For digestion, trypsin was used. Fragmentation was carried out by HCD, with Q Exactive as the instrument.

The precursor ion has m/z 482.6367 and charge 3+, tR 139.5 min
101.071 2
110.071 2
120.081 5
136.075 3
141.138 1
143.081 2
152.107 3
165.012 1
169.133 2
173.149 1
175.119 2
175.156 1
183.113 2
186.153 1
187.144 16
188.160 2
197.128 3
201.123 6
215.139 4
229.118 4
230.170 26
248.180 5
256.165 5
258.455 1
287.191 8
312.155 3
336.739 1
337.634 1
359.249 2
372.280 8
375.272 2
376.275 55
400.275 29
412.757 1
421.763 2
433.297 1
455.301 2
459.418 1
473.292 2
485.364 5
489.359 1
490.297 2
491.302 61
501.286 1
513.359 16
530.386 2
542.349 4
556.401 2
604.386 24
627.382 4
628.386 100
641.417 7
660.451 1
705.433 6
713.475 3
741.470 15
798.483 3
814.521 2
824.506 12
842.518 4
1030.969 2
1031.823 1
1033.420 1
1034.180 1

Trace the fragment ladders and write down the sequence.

Precursor record: m/z 482.6367 | charge 3+ | neutral mass 1444.888 Da.

y ladder (C-terminus first), start = water + proton (19.018):
y1 376.275: +357.257 = K(+229.16)
y2 491.302: +115.027 = D
y3 604.386: +113.084 = L/I
y4 705.433: +101.047 = T
From the last y ion up to MH+: 740.46 = unidentified residues

b series | from N-terminus | start H+ (1.007):
b1 287.191: +286.184 = G with the terminal +229.16
b2 400.275: +113.084 = L/I
b3 513.359: +113.084 = L/I
b4 628.386: +115.027 = D
b5 741.470: +113.084 = L/I
b6 842.518: +101.048 = T
Mass difference, last b ion to MH+ minus H2O: 585.37 = unidentified residues

Peptide: (tmt)-GLIDLTLDK(tmt) | calculated mass: 1444.891 Da. Telling L from I takes more than these masses.

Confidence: 99%
Interpreted peaks: internal LT-CO at 187.14 | internal LT-H2O at 197.13 | internal ID-CO at 201.12 | internal LT at 215.14 | internal ID at 229.12 | intact tag at 230.17 | b1 at 287.19 | y1-NH3 at 359.25 | a2 at 372.28 | y1 at 376.28 | b2 at 400.28 | y2-H2O at 473.29 | a3 at 485.36 | y2 at 491.30 | b3 at 513.36 | y3 at 604.39 | b4 at 628.39 | y4 at 705.43 | a5 at 713.48 | b5 at 741.47 | a6 at 814.52 | b6-H2O at 824.51 | b6 at 842.52